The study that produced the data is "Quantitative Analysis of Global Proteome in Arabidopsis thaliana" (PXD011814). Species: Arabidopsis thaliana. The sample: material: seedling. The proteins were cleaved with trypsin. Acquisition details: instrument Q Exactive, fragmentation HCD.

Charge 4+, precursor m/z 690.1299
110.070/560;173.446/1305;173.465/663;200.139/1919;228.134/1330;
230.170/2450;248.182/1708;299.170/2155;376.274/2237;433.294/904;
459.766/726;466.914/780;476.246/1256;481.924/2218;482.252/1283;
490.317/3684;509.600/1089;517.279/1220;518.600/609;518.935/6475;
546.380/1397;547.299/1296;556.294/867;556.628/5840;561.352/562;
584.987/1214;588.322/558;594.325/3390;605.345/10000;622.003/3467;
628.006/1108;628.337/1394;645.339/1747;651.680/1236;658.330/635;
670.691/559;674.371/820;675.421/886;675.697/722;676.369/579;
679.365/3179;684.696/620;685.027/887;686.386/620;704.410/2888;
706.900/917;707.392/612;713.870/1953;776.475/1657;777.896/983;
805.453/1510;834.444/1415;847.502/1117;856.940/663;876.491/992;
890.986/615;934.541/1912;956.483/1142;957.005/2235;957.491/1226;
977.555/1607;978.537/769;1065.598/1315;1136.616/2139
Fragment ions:
- 110.070: imm H
- 230.170: cleaved tag
- 376.274: y1
- 433.294: y2
- 476.246: b10^3+
- 490.317: y3
- 517.279: b3
- 518.935: b11^3+
- 556.294: b4-18
- 556.628: b12^3+
- 588.322: y4-17
- 594.325: b13^3+
- 605.345: y4
- 628.006: b14^3+
- 628.337: b14^3+ M+1
- 645.339: b9^2+
- 651.680: b15^3+
- 704.410: y5
- 713.870: b10^2+
- 777.896: b11^2+
- 805.453: y6
- 834.444: b12^2+
- 876.491: y7
- 890.986: b13^2+
- 977.555: y8
Best match: [+229.1629]-TADGDEGGK[+229.1629]HQLITATVN[+0.9840]GGK[+229.1629]
Reliability: very high
Other possibilities: none
Matched intensity: 54% | Measured neutral mass: 2756.490 Da | Order not fixed by the main ion series: T1-D3, G4-K9